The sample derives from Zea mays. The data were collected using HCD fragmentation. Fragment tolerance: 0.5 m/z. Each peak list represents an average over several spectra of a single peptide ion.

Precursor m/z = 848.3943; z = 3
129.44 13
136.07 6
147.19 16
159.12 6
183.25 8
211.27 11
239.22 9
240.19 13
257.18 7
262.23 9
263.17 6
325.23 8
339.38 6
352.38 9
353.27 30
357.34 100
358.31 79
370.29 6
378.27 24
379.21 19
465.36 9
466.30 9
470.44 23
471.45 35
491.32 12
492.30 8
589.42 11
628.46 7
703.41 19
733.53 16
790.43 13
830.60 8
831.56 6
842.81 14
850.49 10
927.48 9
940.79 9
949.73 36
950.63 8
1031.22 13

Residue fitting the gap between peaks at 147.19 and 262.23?
The gap amounts to 115.04; the matching residue is aspartate (D) at residue mass 115.03.

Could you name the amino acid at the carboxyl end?
That is lysine (K).

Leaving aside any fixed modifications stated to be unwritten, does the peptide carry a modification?
No reportable modification.

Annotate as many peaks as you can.
147.19 (y1 +K), 262.23 (y2 +D), 491.32 (y4 +ND), 703.41 (y6 +PD), 790.43 (y7 +S), 927.48 (y8 +H), 850.49 (y14^2+), 949.73 (y16^2+ +PT), 1031.22 (y17^2+ +Y), 257.18 (b2 +QQ), 370.29 (b3 +L), 239.22 (b2-H2O), 240.19 (b2-NH3), 353.27 (b3-NH3), 465.36 (b4-H2O), 466.30 (b4-NH3), 628.46 (b5-H2O), 352.38 (y6^2+ or b3-H2O), 842.81 (prec-H2O^3+), 136.07 (immonium Y), 159.12 (immonium W)

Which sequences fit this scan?
QQLLYPTWTEEVQHSPDNDDK
Confidence: very high, 99%